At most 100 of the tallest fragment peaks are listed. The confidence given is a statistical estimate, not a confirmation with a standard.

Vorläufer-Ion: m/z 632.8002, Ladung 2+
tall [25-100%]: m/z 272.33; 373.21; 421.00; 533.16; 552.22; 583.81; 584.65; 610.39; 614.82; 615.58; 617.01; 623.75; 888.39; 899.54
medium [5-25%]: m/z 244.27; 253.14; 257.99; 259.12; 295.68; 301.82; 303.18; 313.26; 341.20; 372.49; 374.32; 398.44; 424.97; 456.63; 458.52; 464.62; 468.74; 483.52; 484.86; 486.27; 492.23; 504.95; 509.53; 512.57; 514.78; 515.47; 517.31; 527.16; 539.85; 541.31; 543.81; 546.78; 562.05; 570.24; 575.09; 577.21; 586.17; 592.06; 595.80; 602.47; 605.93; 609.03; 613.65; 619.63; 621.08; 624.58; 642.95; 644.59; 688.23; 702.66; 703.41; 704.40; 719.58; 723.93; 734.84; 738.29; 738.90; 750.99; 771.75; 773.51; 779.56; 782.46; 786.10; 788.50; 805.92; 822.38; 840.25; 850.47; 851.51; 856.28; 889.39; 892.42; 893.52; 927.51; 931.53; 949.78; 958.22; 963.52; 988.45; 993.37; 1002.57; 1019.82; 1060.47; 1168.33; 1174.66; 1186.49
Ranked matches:
- TSGMDASELTPR	0.99
Monoisotopic mass: 1263.5765 Da; Error: +7.4 ppm; Organism: Homo sapiens; Observed mass: 1263.586 Da
Peak assignments:
272.33 → y2
373.21 → y3
374.32 → y3+i
486.27 → y4
492.23 → b5
623.75 → p-H2O^2
773.51 → y7
888.39 → y8
889.39 → y8+i
892.42 → b9
893.52 → b9+i
993.37 → b10
1002.57 → y9-NH3

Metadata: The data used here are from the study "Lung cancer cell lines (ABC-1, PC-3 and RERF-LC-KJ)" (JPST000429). Sample from Homo sapiens. Sample conditions: strain: ABC-1; material: cells; health: lung adenocarcinoma. The sample was digested using trypsin. Fragment spectra were generated by CID and measured on LTQ Orbitrap. Fragment tolerance: 0.5 m/z.